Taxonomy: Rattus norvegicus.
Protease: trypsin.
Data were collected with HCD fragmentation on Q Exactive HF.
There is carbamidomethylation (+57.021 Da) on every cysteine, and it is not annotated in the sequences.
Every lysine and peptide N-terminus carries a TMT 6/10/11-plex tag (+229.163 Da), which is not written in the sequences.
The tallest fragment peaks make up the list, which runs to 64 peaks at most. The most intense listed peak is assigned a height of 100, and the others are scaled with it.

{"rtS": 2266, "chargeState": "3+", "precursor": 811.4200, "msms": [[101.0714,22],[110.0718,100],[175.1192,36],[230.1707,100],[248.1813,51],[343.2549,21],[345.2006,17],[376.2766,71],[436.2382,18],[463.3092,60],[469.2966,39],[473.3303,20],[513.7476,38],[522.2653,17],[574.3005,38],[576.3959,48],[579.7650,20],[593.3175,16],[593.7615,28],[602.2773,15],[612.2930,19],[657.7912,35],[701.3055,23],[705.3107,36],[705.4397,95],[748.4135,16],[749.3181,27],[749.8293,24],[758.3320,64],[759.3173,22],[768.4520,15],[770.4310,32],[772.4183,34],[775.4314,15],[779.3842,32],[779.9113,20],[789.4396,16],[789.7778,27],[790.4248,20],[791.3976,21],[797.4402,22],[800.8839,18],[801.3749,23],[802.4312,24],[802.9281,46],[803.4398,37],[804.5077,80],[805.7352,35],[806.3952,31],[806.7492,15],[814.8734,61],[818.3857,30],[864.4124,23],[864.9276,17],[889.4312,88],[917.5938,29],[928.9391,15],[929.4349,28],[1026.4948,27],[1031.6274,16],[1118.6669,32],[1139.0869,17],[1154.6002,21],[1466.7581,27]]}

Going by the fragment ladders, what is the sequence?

The precursor at m/z 811.4200 with charge 3+ has a neutral mass of 2431.238 Da.

y ions in order from the C-terminus, measured from water plus a proton (19.018):
y1 376.2766: +357.2588 = K(+229.16)
y2 463.3092: +87.0326 = S
y3 576.3959: +113.0867 = L/I
y4 705.4397: +129.0438 = E
y5 804.5077: +99.0680 = V
y6 917.5938: +113.0861 = L/I
y7 1031.6274: +114.0336 = N
y8 1118.6669: +87.0395 = S
Gap between the last y ion and the whole peptide (MH+): 1313.58 = an unassigned stretch

The b ladder begins at 1.007 (a proton) and is read from the N-terminus:
b? 705.3107: +704.3034 = an unassigned stretch
b? 818.3857: +113.0750 = L/I
b? 889.4312: +71.0455 = A
b? 1026.4948: +137.0636 = H

b 1026.4948 plus y 1118.6669 differs from the neutral mass plus two protons by 288.09 = perhaps C(+57.02) + Q (order unknown)

Putting the steps together: [704.3034]LAH[288.09]SNLVELSK. This is not a full sequence. Mass does not tell L from I, so L stands for either.

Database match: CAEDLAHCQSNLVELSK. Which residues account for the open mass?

[+229.1629]-C[+57.0215]AED weighs 704.300, for the gap of 704.3034.
C[+57.0215]Q weighs 288.089, for the gap of 288.09.
The whole peptide comes to 2431.224 Da, against 2431.238 measured.

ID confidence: confident, 99%
Peak annotations:
110.0718 imm H
230.1707 tag ion
705.4397 y4
889.4312 b6
804.5077 y5
376.2766 y1
758.3320 b11^2+
814.8734 b12^2+
463.3092 y2
576.3959 y3
513.7476 b7^2+
705.3107 b4
657.7912 b9^2+
805.7352 precursor-NH3^3+
772.4183 y11^2+
1118.6669 y8
818.3857 b5
917.5938 y6
929.4349 b14^2+ 13C
593.7615 b8^2+
749.3181 b11-H2O^2+
1026.4948 b7
749.8293 b11-NH3^2+
864.4124 b13^2+
701.3055 b10^2+
101.0714 imm Q
1031.6274 y7
928.9391 b14^2+